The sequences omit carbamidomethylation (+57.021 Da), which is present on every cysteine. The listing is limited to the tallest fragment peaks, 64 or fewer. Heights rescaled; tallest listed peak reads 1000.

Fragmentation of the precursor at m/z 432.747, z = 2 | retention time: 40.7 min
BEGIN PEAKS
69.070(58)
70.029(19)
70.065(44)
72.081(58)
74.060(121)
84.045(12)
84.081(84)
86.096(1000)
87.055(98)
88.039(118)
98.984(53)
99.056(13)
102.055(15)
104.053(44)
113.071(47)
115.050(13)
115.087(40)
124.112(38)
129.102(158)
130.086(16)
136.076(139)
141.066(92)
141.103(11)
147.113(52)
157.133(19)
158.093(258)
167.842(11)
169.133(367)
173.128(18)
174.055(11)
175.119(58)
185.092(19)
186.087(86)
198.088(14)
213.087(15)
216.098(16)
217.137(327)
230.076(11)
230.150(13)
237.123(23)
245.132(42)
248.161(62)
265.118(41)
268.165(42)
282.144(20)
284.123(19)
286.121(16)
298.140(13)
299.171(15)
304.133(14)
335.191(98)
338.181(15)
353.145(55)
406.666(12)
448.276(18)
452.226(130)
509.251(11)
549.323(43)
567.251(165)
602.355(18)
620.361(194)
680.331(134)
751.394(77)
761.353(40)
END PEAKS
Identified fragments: 147.113 [y1 +K]; 248.161 [y2 +T]; 335.191 [y3 +S]; 448.276 [y4 +L]; 549.323 [y5 +T]; 620.361 [y6 +A]; 751.394 [y7 +M]; 245.132 [b2 +IM]; 129.102 [y1-18]; 130.086 [y1-17]; 230.150 [y2-18]; 602.355 [y6-18]; 217.137 [a2]; 286.121 [internal-MAT-18]; 304.133 [internal-MAT]; 74.060 [imm(T)]; 84.081 [imm(K-17)]; 86.096 [imm(L/I)]; 104.053 [imm(M)]
Proposed peptide: IMATLSTK
Conf.: almost certain
Alternative assignments: n/a
Explained intensity: 49% | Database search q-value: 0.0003 | Protein: DNA gyrase subunit A (gyrA, P48370) | Precursor neutral mass: 863.479 Da | Residues the ladder does not order: none

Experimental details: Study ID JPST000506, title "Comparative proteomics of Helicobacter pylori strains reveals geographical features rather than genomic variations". Sample details: organism: Helicobacter pylori. Digestion was done with trypsin.